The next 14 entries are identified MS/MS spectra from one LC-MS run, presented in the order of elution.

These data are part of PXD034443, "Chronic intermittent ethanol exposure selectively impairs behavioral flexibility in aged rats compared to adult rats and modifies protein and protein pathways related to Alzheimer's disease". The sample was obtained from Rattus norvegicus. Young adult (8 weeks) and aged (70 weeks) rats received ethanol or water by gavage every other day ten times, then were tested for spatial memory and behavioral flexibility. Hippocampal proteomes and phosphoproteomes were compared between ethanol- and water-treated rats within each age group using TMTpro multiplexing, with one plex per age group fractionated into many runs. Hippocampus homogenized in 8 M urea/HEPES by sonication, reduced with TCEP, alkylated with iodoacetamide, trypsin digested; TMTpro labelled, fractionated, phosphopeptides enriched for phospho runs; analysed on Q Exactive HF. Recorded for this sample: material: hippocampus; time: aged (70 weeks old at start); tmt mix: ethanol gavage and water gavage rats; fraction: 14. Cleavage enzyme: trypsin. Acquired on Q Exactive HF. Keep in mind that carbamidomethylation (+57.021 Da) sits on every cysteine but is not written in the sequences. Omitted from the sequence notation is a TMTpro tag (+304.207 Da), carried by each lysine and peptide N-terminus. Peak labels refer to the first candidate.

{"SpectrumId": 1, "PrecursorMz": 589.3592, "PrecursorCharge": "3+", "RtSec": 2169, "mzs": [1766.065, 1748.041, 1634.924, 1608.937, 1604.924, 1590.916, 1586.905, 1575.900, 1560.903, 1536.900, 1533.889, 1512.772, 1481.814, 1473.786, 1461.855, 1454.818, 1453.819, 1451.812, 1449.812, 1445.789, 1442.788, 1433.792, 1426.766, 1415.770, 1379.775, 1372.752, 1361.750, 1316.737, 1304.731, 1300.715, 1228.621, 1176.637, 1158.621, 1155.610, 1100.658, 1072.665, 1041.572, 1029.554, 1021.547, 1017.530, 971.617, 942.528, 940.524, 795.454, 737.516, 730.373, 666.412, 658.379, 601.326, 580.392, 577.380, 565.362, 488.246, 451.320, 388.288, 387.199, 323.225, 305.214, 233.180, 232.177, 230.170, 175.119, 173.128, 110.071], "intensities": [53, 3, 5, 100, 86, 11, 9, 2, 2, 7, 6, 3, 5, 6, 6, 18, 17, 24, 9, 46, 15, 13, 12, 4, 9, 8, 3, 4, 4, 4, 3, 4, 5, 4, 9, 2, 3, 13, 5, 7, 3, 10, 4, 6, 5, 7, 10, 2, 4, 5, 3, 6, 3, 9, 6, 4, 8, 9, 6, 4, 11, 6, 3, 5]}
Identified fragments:
451.320,y1 +K
565.362,y2 +N
666.412,y3 +T
795.454,y4 +E
942.528,y5 +F
1029.554,y6 +S
737.516,b1 +K
971.617,b3 +SF
1100.658,b4 +E
658.379,b6²⁺ +TN
1072.665,a4
1766.065,p
305.214,intact tag
Likeliest peptide: KSFETNK
Posterior probability: 0.90
Also possible: none
Formula: C61[13C]21H135N13[15N]6O22
Calculated mass: 1765.0556 Da
Bond coverage: 6 of 6

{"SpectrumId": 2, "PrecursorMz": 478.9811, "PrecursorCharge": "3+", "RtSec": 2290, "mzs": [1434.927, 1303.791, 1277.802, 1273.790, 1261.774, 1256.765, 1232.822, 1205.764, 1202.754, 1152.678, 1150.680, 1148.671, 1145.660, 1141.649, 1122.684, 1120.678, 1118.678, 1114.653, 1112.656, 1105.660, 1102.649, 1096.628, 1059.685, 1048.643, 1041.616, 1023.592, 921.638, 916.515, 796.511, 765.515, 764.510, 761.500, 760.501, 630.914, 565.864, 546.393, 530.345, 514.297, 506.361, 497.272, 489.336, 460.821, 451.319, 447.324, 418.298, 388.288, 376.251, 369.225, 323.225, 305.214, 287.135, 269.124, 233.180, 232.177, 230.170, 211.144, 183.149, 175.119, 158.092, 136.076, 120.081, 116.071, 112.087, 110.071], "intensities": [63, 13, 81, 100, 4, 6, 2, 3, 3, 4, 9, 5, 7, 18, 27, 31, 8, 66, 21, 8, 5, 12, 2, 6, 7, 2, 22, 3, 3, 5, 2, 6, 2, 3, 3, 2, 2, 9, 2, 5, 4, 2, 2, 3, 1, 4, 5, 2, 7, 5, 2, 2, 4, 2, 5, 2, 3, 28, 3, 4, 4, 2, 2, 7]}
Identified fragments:
175.119,y1 +R
514.297,y4 +PIE
1059.685,y6 +LK
530.345,y6²⁺
376.251,b1 +A
489.336,b2 +L
921.638,b3 +K
630.914,b6²⁺ +PIE
158.092,y1-NH3
287.135,y2-NH3
497.272,y4-NH3
1434.927,p
112.087,imm(R-NH3)
305.214,intact tag
Likeliest peptide: ALKPIER
Posterior probability: 0.90
Also possible: none
Formula: C53[13C]14H117N13[15N]4O16
Calculated mass: 1433.9215 Da
Bond coverage: 4 of 6

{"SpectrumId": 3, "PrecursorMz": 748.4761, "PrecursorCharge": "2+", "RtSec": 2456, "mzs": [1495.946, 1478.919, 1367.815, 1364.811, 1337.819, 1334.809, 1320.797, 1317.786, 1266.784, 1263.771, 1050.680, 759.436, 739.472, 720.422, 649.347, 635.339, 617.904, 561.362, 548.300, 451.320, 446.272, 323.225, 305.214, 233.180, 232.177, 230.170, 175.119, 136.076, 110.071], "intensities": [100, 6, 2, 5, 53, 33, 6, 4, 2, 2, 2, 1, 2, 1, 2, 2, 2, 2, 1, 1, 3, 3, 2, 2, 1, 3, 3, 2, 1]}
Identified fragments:
175.119,y1 +R
446.272,y4 +AIS
759.436,y7 +ALE
1050.680,b4
561.362,b5²⁺ +A
617.904,b6²⁺ +I
739.472,p-H2O²⁺
1495.946,p
305.214,intact tag
Likeliest peptide: KALEAISR
Posterior probability: 0.90
Also possible: none
Formula: C54[13C]14H120N14[15N]4O18
Calculated mass: 1494.9379 Da
Bond coverage: 5 of 7

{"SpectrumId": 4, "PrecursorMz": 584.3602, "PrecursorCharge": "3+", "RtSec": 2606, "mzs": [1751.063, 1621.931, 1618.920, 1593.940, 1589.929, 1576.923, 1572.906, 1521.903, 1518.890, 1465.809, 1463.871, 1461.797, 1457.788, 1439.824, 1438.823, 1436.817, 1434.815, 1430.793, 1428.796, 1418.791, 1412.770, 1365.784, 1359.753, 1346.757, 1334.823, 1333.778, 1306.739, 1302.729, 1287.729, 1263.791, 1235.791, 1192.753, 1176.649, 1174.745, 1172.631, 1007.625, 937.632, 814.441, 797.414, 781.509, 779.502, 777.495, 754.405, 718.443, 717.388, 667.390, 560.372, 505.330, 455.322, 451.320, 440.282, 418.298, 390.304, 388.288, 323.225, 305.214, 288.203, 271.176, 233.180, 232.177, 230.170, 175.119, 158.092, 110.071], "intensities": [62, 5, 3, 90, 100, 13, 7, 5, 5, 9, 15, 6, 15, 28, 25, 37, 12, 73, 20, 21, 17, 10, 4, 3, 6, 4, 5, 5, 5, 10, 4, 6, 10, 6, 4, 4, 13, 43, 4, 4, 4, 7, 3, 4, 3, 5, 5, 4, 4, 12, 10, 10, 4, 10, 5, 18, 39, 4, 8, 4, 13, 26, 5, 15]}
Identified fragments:
175.119,y1 +R
288.203,y2 +L
717.388,y7
814.441,y8 +P
1333.778,y10 +SK
667.390,y10²⁺
418.298,b1 +L
505.330,b2 +S
937.632,b3 +K
1192.753,b6 +PGT
1263.791,b7 +A
1334.823,b8 +A
1463.871,b9 +E
158.092,y1-NH3
271.176,y2-NH3
797.414,y8-NH3
1174.745,b6-H2O
390.304,a1
1235.791,a7
1751.063,p
305.214,intact tag
Likeliest peptide: LSKPGTAAELR
Posterior probability: 0.99
Also possible: none
Formula: C65[13C]14H137N17[15N]4O22
Calculated mass: 1750.0598 Da
Bond coverage: 9 of 10

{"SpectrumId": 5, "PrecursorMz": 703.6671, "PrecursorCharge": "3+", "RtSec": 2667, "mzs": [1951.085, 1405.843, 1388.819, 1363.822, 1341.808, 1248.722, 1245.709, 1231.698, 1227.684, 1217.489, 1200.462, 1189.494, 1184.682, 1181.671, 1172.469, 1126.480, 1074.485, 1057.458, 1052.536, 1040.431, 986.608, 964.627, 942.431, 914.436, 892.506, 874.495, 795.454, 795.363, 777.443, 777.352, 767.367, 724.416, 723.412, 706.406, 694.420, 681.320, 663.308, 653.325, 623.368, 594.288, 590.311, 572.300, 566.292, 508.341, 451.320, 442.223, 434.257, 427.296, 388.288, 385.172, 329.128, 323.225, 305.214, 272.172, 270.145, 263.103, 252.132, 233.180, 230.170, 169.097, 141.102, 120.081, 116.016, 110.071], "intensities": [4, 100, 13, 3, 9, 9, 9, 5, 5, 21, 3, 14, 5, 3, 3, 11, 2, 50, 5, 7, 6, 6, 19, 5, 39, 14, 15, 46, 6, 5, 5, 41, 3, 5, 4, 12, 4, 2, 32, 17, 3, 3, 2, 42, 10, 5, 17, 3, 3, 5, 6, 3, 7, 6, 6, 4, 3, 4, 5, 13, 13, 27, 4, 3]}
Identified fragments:
451.320,y1 +K
508.341,y2 +G
623.368,y3 +D
724.416,y4 +T
795.454,y5 +A
892.506,y6 +P
1052.536,y7 +C
434.257,b1 +E
594.288,b2 +C
681.320,b3 +S
795.363,b4 +N
942.431,b5 +F
1057.458,b6 +D
1217.489,b7 +C
706.406,y4-H2O
777.443,y5-H2O
874.495,y6-H2O
663.308,b3-H2O
777.352,b4-H2O
1040.431,b6-NH3
1200.462,b7-NH3
566.292,a2
653.325,a3
767.367,a4
914.436,a5
1189.494,a7
141.102,int. PA-CO
169.097,int. PA
252.132,int. PAT-H2O
263.103,int. FD
270.145,int. PAT
329.128,int. CPA
385.172,int. PATD
120.081,imm(F)
305.214,intact tag
Likeliest peptide: ECSNFDCPATDGK
Posterior probability: 0.99
Also possible: none
Formula: C75[13C]14H139N19[15N]4O31S2
Calculated mass: 2107.9800 Da
Bond coverage: 12 of 12

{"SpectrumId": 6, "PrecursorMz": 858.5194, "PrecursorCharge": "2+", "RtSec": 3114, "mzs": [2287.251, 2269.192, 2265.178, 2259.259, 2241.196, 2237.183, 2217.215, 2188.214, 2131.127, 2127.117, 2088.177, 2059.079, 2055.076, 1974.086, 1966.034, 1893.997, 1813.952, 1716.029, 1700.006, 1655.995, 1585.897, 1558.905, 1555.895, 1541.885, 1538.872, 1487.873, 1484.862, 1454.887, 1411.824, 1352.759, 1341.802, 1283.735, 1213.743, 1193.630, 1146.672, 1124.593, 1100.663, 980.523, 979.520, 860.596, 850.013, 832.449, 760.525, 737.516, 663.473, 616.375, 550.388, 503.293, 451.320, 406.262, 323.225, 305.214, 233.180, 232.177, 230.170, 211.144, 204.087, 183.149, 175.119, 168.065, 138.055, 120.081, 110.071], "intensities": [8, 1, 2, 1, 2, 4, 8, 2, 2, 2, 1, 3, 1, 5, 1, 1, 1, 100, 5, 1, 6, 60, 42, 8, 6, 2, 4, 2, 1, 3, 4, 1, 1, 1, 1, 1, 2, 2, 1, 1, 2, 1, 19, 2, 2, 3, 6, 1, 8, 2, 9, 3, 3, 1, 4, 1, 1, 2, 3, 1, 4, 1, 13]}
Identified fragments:
175.119,y1 +R
503.293,y4 +QLS
616.375,y5 +I
832.449,y7 +SE
979.520,y8 +F
737.516,b1 +K
1100.663,b4 +FSE
1213.743,b5 +I
1341.802,b6 +Q
1454.887,b7 +L
850.013,p-NH3²⁺
1716.029,p
120.081,imm(F)
305.214,intact tag
Likeliest peptide: KFSEIQLSR
Posterior probability: 0.90
Also possible: none
Formula: C65[13C]14H132N16[15N]4O21
Calculated mass: 1715.0227 Da
Bond coverage: 7 of 8

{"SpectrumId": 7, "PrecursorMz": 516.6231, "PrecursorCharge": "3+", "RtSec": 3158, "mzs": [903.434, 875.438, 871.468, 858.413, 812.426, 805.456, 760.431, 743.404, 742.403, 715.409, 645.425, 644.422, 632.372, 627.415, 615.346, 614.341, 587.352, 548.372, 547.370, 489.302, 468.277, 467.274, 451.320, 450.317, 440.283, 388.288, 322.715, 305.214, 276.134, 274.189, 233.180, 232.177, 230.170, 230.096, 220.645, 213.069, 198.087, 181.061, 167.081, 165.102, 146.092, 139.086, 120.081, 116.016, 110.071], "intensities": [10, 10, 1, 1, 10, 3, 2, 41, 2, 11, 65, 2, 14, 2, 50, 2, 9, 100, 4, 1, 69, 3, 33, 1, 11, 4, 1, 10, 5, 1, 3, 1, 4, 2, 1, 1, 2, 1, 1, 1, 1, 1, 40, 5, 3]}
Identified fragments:
451.320,y1 +K
548.372,y2 +P
645.425,y3 +P
805.456,y4 +C
468.277,b1 +Y
615.346,b2 +F
743.404,b3 +Q
903.434,b4 +C
627.415,y3-H2O
440.283,a1
587.352,a2
715.409,a3
875.438,a4
276.134,int. FQ
120.081,imm(F)
305.214,intact tag
Likeliest peptide: YFQCPPK
Posterior probability: 0.99
Also possible: none
Formula: C60[13C]14H112N12[15N]4O17S
Calculated mass: 1546.8463 Da
Bond coverage: 6 of 6

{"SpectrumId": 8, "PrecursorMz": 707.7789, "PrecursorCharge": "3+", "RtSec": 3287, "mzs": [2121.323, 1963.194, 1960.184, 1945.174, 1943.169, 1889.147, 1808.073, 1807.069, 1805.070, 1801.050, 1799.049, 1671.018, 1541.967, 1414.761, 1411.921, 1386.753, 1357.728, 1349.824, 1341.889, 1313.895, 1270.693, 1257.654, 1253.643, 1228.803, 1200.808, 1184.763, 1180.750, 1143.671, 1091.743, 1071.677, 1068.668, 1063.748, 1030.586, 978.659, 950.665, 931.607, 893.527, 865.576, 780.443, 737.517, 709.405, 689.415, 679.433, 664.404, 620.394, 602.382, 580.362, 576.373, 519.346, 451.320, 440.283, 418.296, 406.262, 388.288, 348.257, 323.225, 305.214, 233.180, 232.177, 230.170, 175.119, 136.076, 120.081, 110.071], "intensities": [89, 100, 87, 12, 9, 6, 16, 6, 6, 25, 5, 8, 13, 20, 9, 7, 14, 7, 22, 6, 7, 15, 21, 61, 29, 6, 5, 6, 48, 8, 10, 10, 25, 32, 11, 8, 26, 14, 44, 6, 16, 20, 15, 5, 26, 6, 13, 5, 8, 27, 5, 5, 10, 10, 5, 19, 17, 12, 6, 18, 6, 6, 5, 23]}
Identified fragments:
451.320,y1 +K
580.362,y2 +E
709.405,y3 +E
780.443,y4 +A
893.527,y5 +L
1030.586,y6 +H
1143.671,y7 +L
737.517,b1 +K
865.576,b2 +Q
978.659,b3 +L
1091.743,b4 +L
1228.803,b5 +H
1341.889,b6 +L
1541.967,b8 +AE
1671.018,b9 +E
950.665,a3
1063.748,a4
1200.808,a5
1313.895,a6
2121.323,p
110.071,imm(H)
305.214,intact tag
Likeliest peptide: KQLLHLAEEK
Posterior probability: 0.99
Also possible: none
Formula: C78[13C]21H168N18[15N]6O25
Calculated mass: 2120.3139 Da
Bond coverage: 9 of 9

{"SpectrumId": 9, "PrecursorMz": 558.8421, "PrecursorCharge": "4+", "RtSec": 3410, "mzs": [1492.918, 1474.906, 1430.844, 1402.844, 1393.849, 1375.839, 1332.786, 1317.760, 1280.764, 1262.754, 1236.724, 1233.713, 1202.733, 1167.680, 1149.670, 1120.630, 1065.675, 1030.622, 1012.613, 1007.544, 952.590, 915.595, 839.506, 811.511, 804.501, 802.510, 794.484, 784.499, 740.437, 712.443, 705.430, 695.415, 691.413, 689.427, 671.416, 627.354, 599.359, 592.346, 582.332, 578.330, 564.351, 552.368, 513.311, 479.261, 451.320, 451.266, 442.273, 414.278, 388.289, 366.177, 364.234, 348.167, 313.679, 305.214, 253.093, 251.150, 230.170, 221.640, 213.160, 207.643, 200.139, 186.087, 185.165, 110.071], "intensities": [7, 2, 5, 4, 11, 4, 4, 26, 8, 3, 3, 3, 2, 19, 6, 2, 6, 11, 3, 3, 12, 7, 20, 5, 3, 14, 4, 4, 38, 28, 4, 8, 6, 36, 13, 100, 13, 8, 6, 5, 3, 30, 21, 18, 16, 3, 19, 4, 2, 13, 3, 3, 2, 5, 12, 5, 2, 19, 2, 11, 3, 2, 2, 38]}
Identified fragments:
451.320,y1 +K
552.368,y2 +T
689.427,y3 +H
802.510,y4 +I
915.595,y5 +I
1030.622,y6 +D
1167.680,y7 +H
1280.764,y8 +L
1393.849,y9 +L
1492.918,y10 +V
442.273,b1 +H
221.640,b1²⁺
513.311,b2 +A
627.354,b3 +N
740.437,b4 +I
839.506,b5 +V
952.590,b6 +L
1065.675,b7 +L
1202.733,b8 +H
1317.760,b9 +D
1430.844,b10 +I
671.416,y3-H2O
784.499,y4-H2O
1012.613,y6-H2O
1149.670,y7-H2O
1262.754,y8-H2O
1375.839,y9-H2O
1474.906,y10-H2O
414.278,a1
599.359,a3
712.443,a4
811.511,a5
1402.844,a10
185.165,int. IV-CO
186.087,int. AN
213.160,int. IV
251.150,int. LH
253.093,int. HD
364.234,int. LLH
366.177,int. LHD
479.261,int. LLHD
110.071,imm(H)
305.214,intact tag
Likeliest peptide: HANIVLLHDIIHTK
Posterior probability: 0.99
Also possible: none
Formula: C90[13C]14H172N24[15N]4O25
Calculated mass: 2231.3400 Da
Bond coverage: 13 of 13

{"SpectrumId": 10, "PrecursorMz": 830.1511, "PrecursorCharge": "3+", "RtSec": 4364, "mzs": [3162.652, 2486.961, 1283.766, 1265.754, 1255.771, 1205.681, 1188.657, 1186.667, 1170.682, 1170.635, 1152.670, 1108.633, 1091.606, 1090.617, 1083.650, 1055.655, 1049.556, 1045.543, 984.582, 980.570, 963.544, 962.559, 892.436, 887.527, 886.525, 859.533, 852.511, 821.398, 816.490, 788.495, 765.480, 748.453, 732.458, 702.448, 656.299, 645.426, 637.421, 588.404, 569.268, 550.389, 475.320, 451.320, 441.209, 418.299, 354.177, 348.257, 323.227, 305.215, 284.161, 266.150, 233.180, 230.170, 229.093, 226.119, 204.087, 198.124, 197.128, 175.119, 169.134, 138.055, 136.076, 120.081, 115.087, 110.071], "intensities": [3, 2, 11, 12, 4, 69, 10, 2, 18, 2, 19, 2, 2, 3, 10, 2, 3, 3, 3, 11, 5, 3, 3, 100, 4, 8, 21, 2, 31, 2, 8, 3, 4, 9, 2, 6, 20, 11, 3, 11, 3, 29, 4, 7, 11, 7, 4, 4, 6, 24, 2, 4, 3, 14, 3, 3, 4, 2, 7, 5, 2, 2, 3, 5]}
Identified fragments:
451.320,y1 +K
550.389,y2 +V
637.421,y3 +S
765.480,y4 +Q
852.511,y5 +S
980.570,y6 +Q
1108.633,y7 +Q
1205.681,y8 +P
418.299,b1 +L
475.320,b2 +G
588.404,b3 +L
645.426,b4 +G
702.448,b5 +G
816.490,b6 +N
887.527,b7 +A
984.582,b8 +P
1083.650,b9 +V
1170.682,b10 +S
1283.766,b11 +I
748.453,y4-NH3
962.559,y6-H2O
963.544,y6-NH3
1090.617,y7-H2O
1091.606,y7-NH3
1188.657,y8-NH3
1152.670,b10-H2O
1265.754,b11-H2O
788.495,a6
859.533,a7
1055.655,a9
1255.771,a11
169.134,int. PV-CO
197.128,int. PV
198.124,int. PQ-CO
226.119,int. PQ
229.093,int. GGN
266.150,int. PVS-H2O
284.161,int. PVS
354.177,int. PQQ
441.209,int. PQQS
569.268,int. PQQSQ
656.299,int. PQQSQS
305.215,intact tag
Likeliest peptide: LGLGGNAPVSIPQQSQSVK
Posterior probability: 0.99
Also possible: none
Formula: C97[13C]14H188N26[15N]4O33
Calculated mass: 2487.4306 Da
Bond coverage: 18 of 18

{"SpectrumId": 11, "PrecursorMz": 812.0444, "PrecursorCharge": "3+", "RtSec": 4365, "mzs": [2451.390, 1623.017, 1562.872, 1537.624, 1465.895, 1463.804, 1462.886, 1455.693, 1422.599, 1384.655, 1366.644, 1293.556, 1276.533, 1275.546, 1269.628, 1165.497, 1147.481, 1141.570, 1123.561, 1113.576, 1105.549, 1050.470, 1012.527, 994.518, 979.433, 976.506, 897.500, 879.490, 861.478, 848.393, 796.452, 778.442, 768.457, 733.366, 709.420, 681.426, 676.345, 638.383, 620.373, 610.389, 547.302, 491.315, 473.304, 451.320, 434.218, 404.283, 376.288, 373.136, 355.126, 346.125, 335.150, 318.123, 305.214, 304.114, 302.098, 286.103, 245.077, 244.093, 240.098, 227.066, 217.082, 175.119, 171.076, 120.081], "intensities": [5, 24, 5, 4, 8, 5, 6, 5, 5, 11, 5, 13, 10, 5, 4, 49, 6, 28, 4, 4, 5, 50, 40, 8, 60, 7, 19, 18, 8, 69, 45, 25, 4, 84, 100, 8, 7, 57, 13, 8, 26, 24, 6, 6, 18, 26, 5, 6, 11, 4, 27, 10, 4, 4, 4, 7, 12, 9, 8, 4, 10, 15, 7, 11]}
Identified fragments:
175.119,y1 +R
335.150,y2 +C
434.218,y3 +V
547.302,y4 +L
676.345,y5 +E
733.366,y6 +G
848.393,y7 +D
979.433,y8 +M
1050.470,y9 +A
1165.497,y10 +D
1293.556,y11 +Q
1422.599,y12 +E
1537.624,y13 +D
404.283,b1 +V
491.315,b2 +S
638.383,b3 +F
709.420,b4 +A
796.452,b5 +S
897.500,b6 +T
1012.527,b7 +D
1141.570,b8 +E
1269.628,b9 +Q
1384.655,b10 +D
1455.693,b11 +A
318.123,y2-NH3
1147.481,y10-H2O
1275.546,y11-H2O
1276.533,y11-NH3
473.304,b2-H2O
620.373,b3-H2O
778.442,b5-H2O
879.490,b6-H2O
994.518,b7-H2O
1123.561,b8-H2O
1366.644,b10-H2O
376.288,a1
610.389,a3
681.426,a4
768.457,a5
1113.576,a8
217.082,int. TD
227.066,int. DE-H2O
244.093,int. QD
245.077,int. DE
286.103,int. STD-H2O
302.098,int. DGE
304.114,int. STD
346.125,int. TDE
355.126,int. DEQ-H2O
373.136,int. DEQ
120.081,imm(F)
305.214,intact tag
Likeliest peptide: VSFASTDEQDAMDGELVCR
Posterior probability: 0.99
Also possible: none
Formula: C94[13C]7H161N25[15N]2O38S2
Calculated mass: 2433.1113 Da
Bond coverage: 18 of 18

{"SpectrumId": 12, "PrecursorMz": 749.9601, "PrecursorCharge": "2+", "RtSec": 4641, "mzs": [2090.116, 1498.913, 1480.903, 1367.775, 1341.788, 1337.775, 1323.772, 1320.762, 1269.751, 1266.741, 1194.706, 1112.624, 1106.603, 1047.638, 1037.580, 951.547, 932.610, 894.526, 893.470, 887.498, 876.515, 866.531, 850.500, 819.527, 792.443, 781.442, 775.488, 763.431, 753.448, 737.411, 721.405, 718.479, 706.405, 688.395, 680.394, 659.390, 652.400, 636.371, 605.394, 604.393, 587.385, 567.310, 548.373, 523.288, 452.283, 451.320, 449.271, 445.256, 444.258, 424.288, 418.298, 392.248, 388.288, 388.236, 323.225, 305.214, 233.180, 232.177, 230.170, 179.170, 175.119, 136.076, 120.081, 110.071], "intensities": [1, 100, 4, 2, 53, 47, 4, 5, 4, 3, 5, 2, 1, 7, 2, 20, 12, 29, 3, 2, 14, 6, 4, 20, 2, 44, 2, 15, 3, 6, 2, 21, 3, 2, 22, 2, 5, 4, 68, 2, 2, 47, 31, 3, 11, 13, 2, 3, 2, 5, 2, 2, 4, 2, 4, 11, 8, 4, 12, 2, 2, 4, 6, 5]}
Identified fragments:
451.320,y1 +K
548.373,y2 +P
605.394,y3 +G
718.479,y4 +I
819.527,y5 +T
932.610,y6 +I
1047.638,y7 +D
452.283,b1 +F
567.310,b2 +D
680.394,b3 +I
781.442,b4 +T
894.526,b5 +I
951.547,b6 +G
587.385,y3-H2O
763.431,b4-H2O
876.515,b5-H2O
424.288,a1
652.400,a3
753.448,a4
866.531,a5
1498.913,p
120.081,imm(F)
305.214,intact tag
Likeliest peptide: FDITIGPK
Posterior probability: 0.99
Also possible: none
Formula: C58[13C]14H117N11[15N]4O18
Calculated mass: 1497.9052 Da
Bond coverage: 7 of 7

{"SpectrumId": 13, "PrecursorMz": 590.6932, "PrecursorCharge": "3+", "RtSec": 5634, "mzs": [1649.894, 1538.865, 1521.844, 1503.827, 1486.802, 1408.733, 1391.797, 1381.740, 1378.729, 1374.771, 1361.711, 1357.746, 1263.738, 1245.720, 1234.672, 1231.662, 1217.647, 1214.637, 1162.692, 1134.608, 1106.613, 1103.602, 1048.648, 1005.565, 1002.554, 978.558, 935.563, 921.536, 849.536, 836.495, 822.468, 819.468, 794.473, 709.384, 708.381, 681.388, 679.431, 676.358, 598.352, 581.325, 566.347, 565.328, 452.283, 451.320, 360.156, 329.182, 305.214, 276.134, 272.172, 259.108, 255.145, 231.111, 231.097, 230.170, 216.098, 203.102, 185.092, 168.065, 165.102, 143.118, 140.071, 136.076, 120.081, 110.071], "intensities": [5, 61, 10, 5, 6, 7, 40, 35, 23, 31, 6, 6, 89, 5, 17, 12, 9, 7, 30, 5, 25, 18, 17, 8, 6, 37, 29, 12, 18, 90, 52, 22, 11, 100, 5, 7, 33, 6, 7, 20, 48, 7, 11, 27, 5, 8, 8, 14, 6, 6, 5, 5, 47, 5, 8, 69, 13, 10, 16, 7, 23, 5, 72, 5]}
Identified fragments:
451.320,y1 +K
566.347,y2 +D
679.431,y3 +L
849.536,y5 +GI
452.283,b1 +F
581.325,b2 +E
709.384,b3 +Q
822.468,b4 +I
921.536,b5 +V
978.558,b6 +G
681.388,a3
794.473,a4
120.081,imm(F)
305.214,intact tag
Likeliest peptide: FEQIVGILDK
Posterior probability: 0.99
Also possible: none
Formula: C70[13C]14H138N14[15N]4O22
Calculated mass: 1769.0584 Da
Bond coverage: 9 of 9

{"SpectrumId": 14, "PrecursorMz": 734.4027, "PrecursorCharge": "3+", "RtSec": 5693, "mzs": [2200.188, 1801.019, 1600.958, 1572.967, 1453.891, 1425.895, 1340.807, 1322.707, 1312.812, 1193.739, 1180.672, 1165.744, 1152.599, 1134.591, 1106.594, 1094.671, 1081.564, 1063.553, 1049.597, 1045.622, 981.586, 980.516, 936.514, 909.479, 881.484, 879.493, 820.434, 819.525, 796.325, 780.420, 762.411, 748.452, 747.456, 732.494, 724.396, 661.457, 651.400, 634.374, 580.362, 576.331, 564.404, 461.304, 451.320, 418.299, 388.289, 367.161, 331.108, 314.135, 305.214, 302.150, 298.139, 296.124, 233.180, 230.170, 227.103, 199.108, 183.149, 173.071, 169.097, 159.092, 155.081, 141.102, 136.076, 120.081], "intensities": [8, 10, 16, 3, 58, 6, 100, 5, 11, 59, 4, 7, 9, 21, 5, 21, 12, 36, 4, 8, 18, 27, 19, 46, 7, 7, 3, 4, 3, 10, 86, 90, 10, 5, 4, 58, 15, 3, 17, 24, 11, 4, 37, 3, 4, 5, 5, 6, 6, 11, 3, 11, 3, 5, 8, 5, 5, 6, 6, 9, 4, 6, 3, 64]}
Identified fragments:
451.320,y1 +K
580.362,y2 +E
651.400,y3 +A
748.452,y4 +P
879.493,y5 +M
936.514,y6 +G
1049.597,y7 +I
461.304,b2 +GV
576.331,b3 +D
762.411,b4 +W
909.479,b5 +F
980.516,b6 +A
1081.564,b7 +T
1152.599,b8 +A
1322.707,b10 +IG
634.374,y3-NH3
1063.553,b7-H2O
1134.591,b8-H2O
881.484,a5
141.102,int. PA-CO
169.097,int. PA
298.139,int. PAE
120.081,imm(F)
159.092,imm(W)
305.214,intact tag
Likeliest peptide: GVDWFATAIGMPAEK
Posterior probability: 0.99
Also possible: none
Formula: C89[13C]14H159N19[15N]4O27S
Calculated mass: 2200.1848 Da
Bond coverage: 13 of 14